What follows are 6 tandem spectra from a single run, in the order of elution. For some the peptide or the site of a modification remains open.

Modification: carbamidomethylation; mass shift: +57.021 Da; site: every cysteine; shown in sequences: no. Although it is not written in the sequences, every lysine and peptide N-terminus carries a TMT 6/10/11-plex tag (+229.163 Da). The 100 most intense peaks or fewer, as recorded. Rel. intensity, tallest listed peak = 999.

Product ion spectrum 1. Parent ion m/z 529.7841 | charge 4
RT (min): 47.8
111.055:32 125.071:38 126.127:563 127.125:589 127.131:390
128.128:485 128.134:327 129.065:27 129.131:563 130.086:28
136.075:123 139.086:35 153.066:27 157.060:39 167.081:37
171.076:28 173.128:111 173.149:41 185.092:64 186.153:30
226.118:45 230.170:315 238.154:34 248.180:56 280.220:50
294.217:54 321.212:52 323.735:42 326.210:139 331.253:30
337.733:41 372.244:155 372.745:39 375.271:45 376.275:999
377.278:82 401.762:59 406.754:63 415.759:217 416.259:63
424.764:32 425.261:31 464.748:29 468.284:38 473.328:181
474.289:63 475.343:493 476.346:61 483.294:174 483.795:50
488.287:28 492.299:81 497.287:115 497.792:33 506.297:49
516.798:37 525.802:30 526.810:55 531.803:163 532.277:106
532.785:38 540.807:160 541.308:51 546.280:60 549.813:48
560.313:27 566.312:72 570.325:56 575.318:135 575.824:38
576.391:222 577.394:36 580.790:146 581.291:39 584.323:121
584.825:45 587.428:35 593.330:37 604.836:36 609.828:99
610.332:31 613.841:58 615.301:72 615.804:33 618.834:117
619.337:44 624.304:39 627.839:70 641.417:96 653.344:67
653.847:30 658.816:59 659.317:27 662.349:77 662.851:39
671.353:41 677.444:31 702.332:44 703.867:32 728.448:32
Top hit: KSS(ph)SYSSSSTTVK
Match probability: 0.85
Also possible: KS(ph)SSYSSSSTTVK, probability 0.10
Calculated mass: 2115.1069 Da
Protein's organism: Homo sapiens
Labelled peaks, taking the likeliest candidate: reporter 126.127 | reporter 127.125 | reporter 127.131 | reporter 128.128 | reporter 128.134 | reporter 129.131 | imm Y 136.075 | cleaved tag 230.170 | b1++ 294.217 | b2++ 337.733 | b3-H3PO4++ 372.244 | b3-H3PO4++ iso1 372.745 | y1 376.275 | y1 iso1 377.278 | b4-H3PO4++ 415.759 | b4-H3PO4++ iso1 416.259 | b4++ 464.748 | y2 475.343 | y2 iso1 476.346 | b5-H3PO4++ 497.287 | b5-H3PO4++ iso1 497.792 | b6-H3PO4++ 540.807 | b6-H3PO4++ iso1 541.308 | b5++ 546.280 | y3 576.391 | y3 iso1 577.394 | b6-H2O++ 580.790 | b6-H2O++ iso1 581.291 | b7-H3PO4++ 584.323 | b7-H3PO4++ iso1 584.825 | b1 587.428 | b7-H2O++ 624.304 | b8-H3PO4++ 627.839 | b9-H3PO4++ 671.353 | y4 677.444

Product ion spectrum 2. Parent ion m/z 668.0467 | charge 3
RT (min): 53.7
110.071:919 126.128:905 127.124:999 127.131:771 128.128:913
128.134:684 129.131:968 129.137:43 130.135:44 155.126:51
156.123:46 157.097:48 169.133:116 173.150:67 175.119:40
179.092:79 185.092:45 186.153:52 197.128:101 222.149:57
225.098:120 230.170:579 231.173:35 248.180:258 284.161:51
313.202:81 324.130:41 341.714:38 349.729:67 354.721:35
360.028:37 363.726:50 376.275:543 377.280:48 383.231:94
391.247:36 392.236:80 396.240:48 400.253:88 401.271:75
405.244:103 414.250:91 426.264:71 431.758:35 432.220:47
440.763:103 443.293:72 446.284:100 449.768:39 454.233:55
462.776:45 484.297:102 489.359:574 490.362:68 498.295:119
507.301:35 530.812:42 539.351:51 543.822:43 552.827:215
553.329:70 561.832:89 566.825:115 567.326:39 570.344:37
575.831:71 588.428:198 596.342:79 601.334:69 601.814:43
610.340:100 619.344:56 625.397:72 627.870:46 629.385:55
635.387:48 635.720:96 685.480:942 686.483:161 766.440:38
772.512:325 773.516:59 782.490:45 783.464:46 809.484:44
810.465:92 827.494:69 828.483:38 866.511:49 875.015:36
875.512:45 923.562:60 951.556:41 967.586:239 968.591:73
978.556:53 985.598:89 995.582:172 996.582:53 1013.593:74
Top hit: GRLS(ph)TTPAHSPVLK
Match probability: 0.95
Calculated mass: 2001.1178 Da
Protein's organism: Homo sapiens
Labelled peaks: imm H 110.071 | reporter 126.128 | reporter 127.124 | reporter 127.131 | reporter 128.128 | reporter 128.134 | reporter 129.131 | reporter 129.137 | reporter 130.135 | internal-SP-CO 157.097 | internal-PV-CO 169.133 | internal-SP 185.092 | internal-PV 197.128 | b2++ 222.149 | internal-HS 225.098 | cleaved tag 230.170 | cleaved tag iso1 231.173 | internal-SPV 284.161 | b4-H3PO4++ 313.202 | b5-H3PO4++ 363.726 | y1 376.275 | y1 iso1 377.280 | b6-H3PO4++ 414.250 | b2-NH3 426.264 | b2 443.293 | y6-H2O++ 446.284 | b6-H2O++ 454.233 | b7-H3PO4++ 462.776 | y2 489.359 | y2 iso1 490.362 | b8-H3PO4++ 498.295 | b3-NH3 539.351 | b9-H3PO4++ 566.825 | b9-H3PO4++ iso1 567.326 | y3 588.428 | b10-H3PO4++ 610.340 | b4-H3PO4 625.397 | parent-H3PO4+++ 635.387 | parent-H3PO4+++ iso1 635.720 | y4 685.480 | y4 iso1 686.483 | y5 772.512 | y5 iso1 773.516 | y13-H3PO4++ 809.484 | b6-H3PO4 827.494 | b8-H3PO4 995.582 | b8-H3PO4 iso1 996.582

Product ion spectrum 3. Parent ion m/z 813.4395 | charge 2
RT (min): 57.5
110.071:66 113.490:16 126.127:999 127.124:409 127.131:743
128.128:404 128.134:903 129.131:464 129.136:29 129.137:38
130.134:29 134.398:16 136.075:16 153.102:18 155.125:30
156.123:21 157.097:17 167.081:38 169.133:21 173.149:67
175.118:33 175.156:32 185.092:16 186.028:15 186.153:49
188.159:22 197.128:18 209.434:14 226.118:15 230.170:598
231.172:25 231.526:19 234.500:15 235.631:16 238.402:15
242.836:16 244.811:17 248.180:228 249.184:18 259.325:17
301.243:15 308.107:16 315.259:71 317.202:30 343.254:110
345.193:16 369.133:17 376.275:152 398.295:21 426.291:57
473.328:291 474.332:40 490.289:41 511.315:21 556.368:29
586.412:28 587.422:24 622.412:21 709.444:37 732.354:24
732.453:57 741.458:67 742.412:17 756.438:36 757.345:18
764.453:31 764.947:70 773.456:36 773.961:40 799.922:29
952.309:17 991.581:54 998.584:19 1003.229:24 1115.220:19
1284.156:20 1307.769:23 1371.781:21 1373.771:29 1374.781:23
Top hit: LM(ox)PVSAQT(ph)PK
Match probability: 0.65
Also possible: LM(ox)PVS(ph)AQTPK, probability 0.30
Protein's organism: Homo sapiens
Labelled peaks, taking the likeliest candidate: reporter 126.127 | reporter 127.124 | reporter 127.131 | reporter 128.128 | reporter 128.134 | reporter 129.131 | reporter 129.136 | reporter 129.137 | reporter 130.134 | cleaved tag 230.170 | cleaved tag iso1 231.172 | a1 315.259 | b1 343.254 | y1 376.275 | b2-CH4SO 426.291 | y2 473.328 | y2 iso1 474.332 | b2 490.289 | y3-H3PO4 556.368 | b4-CH4SO 622.412 | b5-CH4SO 709.444 | parent-H3PO4++ 764.453

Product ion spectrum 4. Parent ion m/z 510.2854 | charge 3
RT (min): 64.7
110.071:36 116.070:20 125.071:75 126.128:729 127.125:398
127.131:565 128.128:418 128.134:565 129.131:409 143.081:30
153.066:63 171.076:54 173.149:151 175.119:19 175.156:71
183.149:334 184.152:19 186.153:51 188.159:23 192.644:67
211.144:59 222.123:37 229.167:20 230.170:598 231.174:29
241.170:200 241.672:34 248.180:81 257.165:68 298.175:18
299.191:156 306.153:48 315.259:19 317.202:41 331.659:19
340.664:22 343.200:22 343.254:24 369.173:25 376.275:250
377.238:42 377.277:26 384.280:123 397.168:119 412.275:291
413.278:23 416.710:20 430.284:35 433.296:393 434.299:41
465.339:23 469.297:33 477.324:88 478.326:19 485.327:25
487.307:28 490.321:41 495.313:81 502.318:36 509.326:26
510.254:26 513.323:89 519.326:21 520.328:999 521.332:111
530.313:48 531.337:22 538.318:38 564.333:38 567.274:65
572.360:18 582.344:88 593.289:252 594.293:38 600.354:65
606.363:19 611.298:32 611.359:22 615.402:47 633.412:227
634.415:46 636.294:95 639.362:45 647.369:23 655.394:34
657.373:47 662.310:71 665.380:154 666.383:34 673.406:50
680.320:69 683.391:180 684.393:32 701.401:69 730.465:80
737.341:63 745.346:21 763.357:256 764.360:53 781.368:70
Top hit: S(ph)ITSTPLSGK
Match probability: 0.95
Calculated mass: 1527.8315 Da
Protein's organism: Homo sapiens
Labelled peaks: reporter 126.128 | reporter 127.125 | reporter 127.131 | reporter 128.128 | reporter 128.134 | reporter 129.131 | cleaved tag 230.170 | cleaved tag iso1 231.174 | internal-PLS 298.175 | a1 369.173 | y1 376.275 | y1 iso1 377.277 | b1 397.168 | b2-H3PO4 412.275 | b2-H3PO4 iso1 413.278 | y2 433.296 | y2 iso1 434.299 | y3-H2O 502.318 | b3-H3PO4 513.323 | y3 520.328 | y3 iso1 521.332 | b3-H2O 593.289 | b3-H2O iso1 594.293 | b4-H3PO4 600.354 | b3 611.298 | y4-H2O 615.402 | y4 633.412 | y4 iso1 634.415 | b4-H2O 680.320 | b5-H3PO4 701.401 | y5 730.465 | b5-H2O 781.368

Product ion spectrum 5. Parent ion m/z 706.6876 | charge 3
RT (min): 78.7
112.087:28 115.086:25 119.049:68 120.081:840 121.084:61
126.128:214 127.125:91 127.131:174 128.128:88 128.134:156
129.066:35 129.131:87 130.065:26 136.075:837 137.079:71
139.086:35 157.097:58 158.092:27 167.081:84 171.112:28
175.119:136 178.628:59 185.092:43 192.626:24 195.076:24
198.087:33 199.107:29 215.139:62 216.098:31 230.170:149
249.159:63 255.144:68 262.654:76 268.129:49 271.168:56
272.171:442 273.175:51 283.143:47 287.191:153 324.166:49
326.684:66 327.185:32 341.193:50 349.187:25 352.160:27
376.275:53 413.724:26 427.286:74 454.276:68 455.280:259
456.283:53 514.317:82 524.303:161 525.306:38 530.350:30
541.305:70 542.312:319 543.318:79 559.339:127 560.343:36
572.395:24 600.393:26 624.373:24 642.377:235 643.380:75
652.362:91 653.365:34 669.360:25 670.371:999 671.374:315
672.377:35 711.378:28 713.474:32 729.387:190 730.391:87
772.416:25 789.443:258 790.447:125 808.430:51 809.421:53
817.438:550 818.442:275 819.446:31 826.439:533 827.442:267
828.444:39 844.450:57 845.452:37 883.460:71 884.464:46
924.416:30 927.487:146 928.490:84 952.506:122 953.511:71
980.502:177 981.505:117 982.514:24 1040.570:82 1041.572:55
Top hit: GPASQFYITPSTSLS(ph)PR
Match probability: 0.98
Calculated mass: 2117.0397 Da
Protein's organism: Homo sapiens
Labelled peaks: imm R-NH3 112.087 | imm F 120.081 | imm F iso1 121.084 | reporter 126.128 | reporter 127.125 | reporter 127.131 | reporter 128.128 | reporter 128.134 | reporter 129.131 | imm Y 136.075 | imm Y iso1 137.079 | internal-PS-CO 157.097 | y1-NH3 158.092 | internal-PS-H2O 167.081 | internal-TP-CO 171.112 | y1 175.119 | internal-PS 185.092 | internal-SQ-H2O 198.087 | internal-TP 199.107 | internal-IT 215.139 | internal-SQ 216.098 | cleaved tag 230.170 | y2-NH3 255.144 | y2 272.171 | y2 iso1 273.175 | b1 287.191 | y3-H3PO4 341.193 | y8-H3PO4++ 413.724 | a3 427.286 | y4-H3PO4 454.276 | b3 455.280 | b3 iso1 456.283 | a4 514.317 | b4-H2O 524.303 | b4-H2O iso1 525.306 | y5-H3PO4 541.305 | b4 542.312 | b4 iso1 543.318 | a5 642.377 | a5 iso1 643.380 | b5-H2O 652.362 | b5-H2O iso1 653.365 | b5 670.371 | b5 iso1 671.374 | b5 iso2 672.377 | y7-H3PO4 729.387 | y7-H3PO4 iso1 730.391 | a6 789.443 | a6 iso1 790.447 | b6 817.438 | b6 iso1 818.442 | b6 iso2 819.446 | y8-H3PO4 826.439 | y8-H3PO4 iso1 827.442 | y8-H3PO4 iso2 828.444 | y8 924.416 | y9-H3PO4 927.487 | y9-H3PO4 iso1 928.490 | a7 952.506 | a7 iso1 953.511 | b7 980.502 | b7 iso1 981.505 | b7 iso2 982.514 | y10-H3PO4 1040.570 | y10-H3PO4 iso1 1041.572

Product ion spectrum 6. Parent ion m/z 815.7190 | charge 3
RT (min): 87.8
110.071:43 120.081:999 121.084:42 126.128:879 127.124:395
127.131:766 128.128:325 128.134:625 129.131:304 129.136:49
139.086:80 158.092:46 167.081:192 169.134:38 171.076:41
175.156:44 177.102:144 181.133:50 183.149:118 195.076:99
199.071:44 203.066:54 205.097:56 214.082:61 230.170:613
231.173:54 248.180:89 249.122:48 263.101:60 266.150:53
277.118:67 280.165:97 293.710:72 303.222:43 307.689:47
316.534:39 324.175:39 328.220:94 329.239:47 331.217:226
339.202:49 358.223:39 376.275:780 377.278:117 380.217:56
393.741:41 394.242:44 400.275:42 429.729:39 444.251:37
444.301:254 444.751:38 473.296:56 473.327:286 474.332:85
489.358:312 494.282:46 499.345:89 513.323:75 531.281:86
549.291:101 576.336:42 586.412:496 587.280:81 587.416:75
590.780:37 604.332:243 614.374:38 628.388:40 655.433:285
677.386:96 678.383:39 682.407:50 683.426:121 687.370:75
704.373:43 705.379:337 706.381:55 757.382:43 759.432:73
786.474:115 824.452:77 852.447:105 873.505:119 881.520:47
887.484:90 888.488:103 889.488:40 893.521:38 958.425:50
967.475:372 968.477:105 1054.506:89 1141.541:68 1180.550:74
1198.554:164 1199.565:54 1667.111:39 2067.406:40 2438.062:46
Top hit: TICTFDSSGFESMS(ph)PIK
Match probability: 0.99
Calculated mass: 2444.1410 Da
Protein's organism: Homo sapiens
Labelled peaks: imm F 120.081 | imm F iso1 121.084 | reporter 126.128 | reporter 127.124 | reporter 127.131 | reporter 128.128 | reporter 128.134 | reporter 129.131 | reporter 129.136 | internal-GF-CO 177.102 | internal-DS 203.066 | internal-GF 205.097 | cleaved tag 230.170 | cleaved tag iso1 231.173 | internal-TF 249.122 | internal-FD 263.101 | internal-FE 277.118 | y3++ 293.710 | a1 303.222 | y4-H3PO4++ 328.220 | b1 331.217 | y1 376.275 | y1 iso1 377.278 | y5-H3PO4++ 393.741 | b2 444.301 | y2 489.358 | a3 576.336 | y3 586.412 | y3 iso1 587.416 | b3 604.332 | y4-H3PO4 655.433 | a4 677.386 | a4 iso1 678.383 | b4-H2O 687.370 | b4 705.379 | b4 iso1 706.381 | y5-H3PO4 786.474 | a5 824.452 | b5 852.447 | y6-H3PO4 873.505 | b6 967.475 | b6 iso1 968.477 | b7 1054.506 | b8 1141.541 | b9-H2O 1180.550 | b9 1198.554 | b9 iso1 1199.565

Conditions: Sample: Homo sapiens. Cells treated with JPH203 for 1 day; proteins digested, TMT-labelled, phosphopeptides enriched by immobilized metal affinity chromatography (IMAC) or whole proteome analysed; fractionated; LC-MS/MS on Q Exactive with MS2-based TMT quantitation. Digest: trypsin. Acquired on Q Exactive.